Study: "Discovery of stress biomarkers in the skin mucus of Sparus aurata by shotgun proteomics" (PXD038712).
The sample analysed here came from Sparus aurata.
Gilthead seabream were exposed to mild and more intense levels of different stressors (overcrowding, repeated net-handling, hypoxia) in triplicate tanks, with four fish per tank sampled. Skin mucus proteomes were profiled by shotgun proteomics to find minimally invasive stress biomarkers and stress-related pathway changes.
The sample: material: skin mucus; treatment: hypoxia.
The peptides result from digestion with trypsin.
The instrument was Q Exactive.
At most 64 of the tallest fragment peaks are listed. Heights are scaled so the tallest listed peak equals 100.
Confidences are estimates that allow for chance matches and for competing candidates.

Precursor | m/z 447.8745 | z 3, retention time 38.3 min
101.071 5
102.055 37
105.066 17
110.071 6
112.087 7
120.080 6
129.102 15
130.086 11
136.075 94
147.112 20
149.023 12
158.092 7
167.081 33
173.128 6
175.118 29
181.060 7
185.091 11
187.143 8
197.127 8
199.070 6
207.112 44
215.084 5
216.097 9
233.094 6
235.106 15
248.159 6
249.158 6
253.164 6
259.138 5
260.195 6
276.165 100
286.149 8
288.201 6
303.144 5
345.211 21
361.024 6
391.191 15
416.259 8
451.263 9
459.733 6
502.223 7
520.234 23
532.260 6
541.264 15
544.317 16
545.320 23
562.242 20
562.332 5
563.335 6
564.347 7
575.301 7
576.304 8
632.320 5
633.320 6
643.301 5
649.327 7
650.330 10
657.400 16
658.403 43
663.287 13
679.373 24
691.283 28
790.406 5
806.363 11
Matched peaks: [(175.118, "y(1)"), (276.165, "y(2)"), (391.191, "y(3)"), (520.234, "y(4)"), (633.320, "y(5)"), (459.733, "y(7) 2+"), (541.264, "y(8) 2+"), (158.092, "y(1)-NH3"), (259.138, "y(2)-NH3"), (502.223, "y(4)-H2O"), (532.260, "y(8)-H2O 2+"), (562.242, "b(4)-H2O"), (691.283, "b(5)-H2O"), (102.055, "a(1)"), (233.094, "a(2)"), (286.149, "internal RE"), (112.087, "imm(R-NH3)"), (136.075, "imm(Y)")]
Peptide: EMYRELEDTR, near certain
Modified residues: none
Calculated mass: 1340.6031 Da
Error: -1.0 ppm
Share of listed intensity explained: 44%
Cleavages seen: 7 of 9
Species: Sparus aurata